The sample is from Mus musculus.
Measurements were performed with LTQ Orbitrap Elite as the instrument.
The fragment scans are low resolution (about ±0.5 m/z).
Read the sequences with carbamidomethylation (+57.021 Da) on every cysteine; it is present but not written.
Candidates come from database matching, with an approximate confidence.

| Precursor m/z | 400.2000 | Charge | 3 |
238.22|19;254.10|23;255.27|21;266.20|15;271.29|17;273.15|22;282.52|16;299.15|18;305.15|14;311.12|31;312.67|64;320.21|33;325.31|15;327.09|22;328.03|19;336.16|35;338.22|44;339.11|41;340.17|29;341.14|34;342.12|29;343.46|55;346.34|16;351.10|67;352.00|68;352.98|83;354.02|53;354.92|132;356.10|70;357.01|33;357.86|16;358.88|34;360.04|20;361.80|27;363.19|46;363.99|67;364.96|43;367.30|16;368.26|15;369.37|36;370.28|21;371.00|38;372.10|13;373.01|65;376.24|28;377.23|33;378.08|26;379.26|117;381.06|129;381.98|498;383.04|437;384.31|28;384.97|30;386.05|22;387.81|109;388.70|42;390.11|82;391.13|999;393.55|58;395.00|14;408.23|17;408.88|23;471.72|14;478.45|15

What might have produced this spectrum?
{"Y[Phospho]FVLRQHR": "fairly confident, 90%"}

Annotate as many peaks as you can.
b2	391.13

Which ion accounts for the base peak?
At m/z 391.13 the ion is b2, which denotes the first 2 residues (YF), charge 1+.

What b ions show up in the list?
b2.

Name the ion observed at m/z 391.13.
That's b2 at m/z 391.13, in other words the first 2 residues (YF), charge 1+.